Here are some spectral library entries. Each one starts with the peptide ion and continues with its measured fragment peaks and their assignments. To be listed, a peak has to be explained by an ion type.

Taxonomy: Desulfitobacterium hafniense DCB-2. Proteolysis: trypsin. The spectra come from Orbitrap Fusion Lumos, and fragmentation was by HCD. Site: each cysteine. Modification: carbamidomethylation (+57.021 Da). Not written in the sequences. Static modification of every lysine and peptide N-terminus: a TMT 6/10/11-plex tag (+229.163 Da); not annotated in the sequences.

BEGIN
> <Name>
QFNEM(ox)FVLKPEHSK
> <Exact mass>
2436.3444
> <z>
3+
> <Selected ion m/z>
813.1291
110.072 (45) immonium H
120.081 (63) immonium F
230.171 (1000) whole tag
300.689 (37) y3++
330.236 (172) a1+
358.231 (342) b1+
364.163 (39) int PEH
376.278 (171) y1+
463.311 (282) y2+
471.352 (37) int LK
477.305 (76) a2+
505.300 (127) b2+
591.349 (51) a3+
592.366 (80) y6++
600.370 (274) y3+
619.343 (121) b3+
648.909 (40) y7++
698.444 (37) y8++
720.392 (147) a4+
729.413 (68) y4+
748.386 (242) b4+
771.978 (39) y9++
791.793 (276) precursor-CH4SO+++
808.455 (63) y5-H2O+
826.466 (944) y5+
831.424 (155) b5-CH4SO+
895.422 (52) b5+
978.493 (208) b6-CH4SO+
1042.491 (35) b6+
1077.562 (188) b7-CH4SO+
1183.725 (93) y6+
1190.649 (143) b8-CH4SO+
1296.807 (79) y7+
END
Confidence: 99%

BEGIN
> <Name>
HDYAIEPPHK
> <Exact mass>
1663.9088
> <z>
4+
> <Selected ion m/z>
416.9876
102.055 (57) immonium E
110.072 (216) immonium H
136.076 (976) immonium Y
157.134 (241) int AI-CO
184.119 (320) b1++
185.129 (88) int AI
195.114 (43) int PP
199.109 (64) int EP-CO
207.114 (45) int YA-CO
207.125 (71) int PH-CO
209.093 (54) int EP-H2O
215.140 (55) int IE-CO
227.104 (27) int EP
230.171 (554) whole tag
235.109 (45) int YA
235.120 (123) int PH
241.633 (257) b2++
243.135 (48) int IE
251.104 (181) int DY-CO
257.172 (583) y2++
279.099 (46) int DY
305.699 (601) y3++
323.165 (140) b3++
332.173 (30) int PPH
339.236 (116) a1+
354.226 (489) y4++
358.684 (107) b4++
367.231 (481) b1+
376.278 (756) y1+
409.742 (108) y5-H2O++
482.259 (1000) b2+
513.338 (562) y2+
610.391 (518) y3+
617.328 (53) a3+
645.323 (180) b3+
688.366 (59) a4+
707.444 (142) y4+
716.360 (324) b4+
818.478 (30) y5-H2O+
829.445 (48) b5+
END
Confidence: 99%

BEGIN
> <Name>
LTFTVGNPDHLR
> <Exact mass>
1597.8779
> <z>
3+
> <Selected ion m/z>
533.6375
110.072 (162) immonium H
120.082 (277) immonium F
172.073 (49) int GN
175.120 (342) y1+
185.093 (41) int PD-CO
213.088 (59) int PD
213.136 (60) y3++
223.157 (54) int HL-CO
230.172 (199) whole tag
251.152 (70) int HL
253.095 (54) int DH
288.205 (122) y2+
310.171 (96) y5-H2O++
315.262 (100) a1+
319.177 (287) y5++
343.257 (316) b1+
350.148 (109) int PDH
408.238 (105) y3-NH3+
416.310 (47) a2+
425.265 (1000) y3+
426.294 (77) b2-H2O+
444.305 (701) b2+
463.233 (58) int PDHL
523.266 (79) y4-NH3+
540.292 (273) y4+
563.380 (171) a3+
573.363 (128) b3-H2O+
591.374 (787) b3+
619.335 (94) y5-H2O+
620.320 (80) y5-NH3+
637.345 (782) y5+
664.427 (181) a4+
674.412 (536) b4-H2O+
692.422 (967) b4+
734.362 (46) y6-NH3+
751.388 (135) y6+
763.497 (38) a5+
773.480 (56) b5-H2O+
791.384 (118) y7-NH3+
791.491 (127) b5+
808.410 (593) y7+
848.513 (262) b6+
907.479 (90) y8+
962.556 (71) b7+
END
Confidence: 99%